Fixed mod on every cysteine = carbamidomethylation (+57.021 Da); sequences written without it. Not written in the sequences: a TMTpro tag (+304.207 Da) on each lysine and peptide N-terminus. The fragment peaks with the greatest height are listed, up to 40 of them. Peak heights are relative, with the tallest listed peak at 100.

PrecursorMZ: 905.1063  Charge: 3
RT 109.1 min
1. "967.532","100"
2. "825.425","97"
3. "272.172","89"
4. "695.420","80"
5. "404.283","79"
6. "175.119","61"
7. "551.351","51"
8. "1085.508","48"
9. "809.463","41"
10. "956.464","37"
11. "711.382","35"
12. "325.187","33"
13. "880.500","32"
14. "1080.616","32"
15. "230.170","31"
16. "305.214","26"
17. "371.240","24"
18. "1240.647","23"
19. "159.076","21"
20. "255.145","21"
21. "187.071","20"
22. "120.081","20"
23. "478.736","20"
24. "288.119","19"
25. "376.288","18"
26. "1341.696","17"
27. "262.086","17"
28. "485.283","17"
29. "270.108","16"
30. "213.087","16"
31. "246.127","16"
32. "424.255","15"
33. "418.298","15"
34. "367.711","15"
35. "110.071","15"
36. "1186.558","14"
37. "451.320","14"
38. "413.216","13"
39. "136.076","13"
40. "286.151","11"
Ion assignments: 120.081 (immonium F); 159.076 (TG internal); 175.119 (y(1)); 187.071 (GE internal); 255.145 (y(2)-NH3); 262.086 (TC internal); 270.108 (ETG-H2O internal); 272.172 (y(2)); 288.119 (ETG internal); 305.214 (tag ion); 325.187 (NPL internal); 371.240 (y(3)); 376.288 (a(1)); 404.283 (b(1)); 424.255 (PLNV internal); 485.283 (y(4)); 551.351 (b(2)); 695.420 (y(6)); 711.382 (b(3)); 809.463 (y(7)); 825.425 (b(4)); 880.500 (y(8)); 956.464 (b(5)); 967.532 (y(9)); 1080.616 (y(10)); 1085.508 (b(6)); 1186.558 (b(7)); 1240.647 (y(11)); 1341.696 (y(12))
Interpretation: VFCNMETGETCISANPLNVPR
Confidence in the match: 99%
Mods: only the fixed ones | Chemical formula: C108[13C]7H186N30[15N]2O37S3 | Theoretical neutral mass: 2712.2994 Da | Explained intensity: 86% | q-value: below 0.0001 | Protein: Collagen alpha-1(III) chain (COL3A1, P02461) | Location: 1292-1312 | Stretches of unproven order: G8-E9, P16-L17

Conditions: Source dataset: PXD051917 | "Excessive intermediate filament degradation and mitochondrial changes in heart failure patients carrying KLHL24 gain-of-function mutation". The sample material stems from Homo sapiens. The sample was digested using trypsin. For these measurements the instrument was Orbitrap Exploris 480 and fragmentation was done by HCD.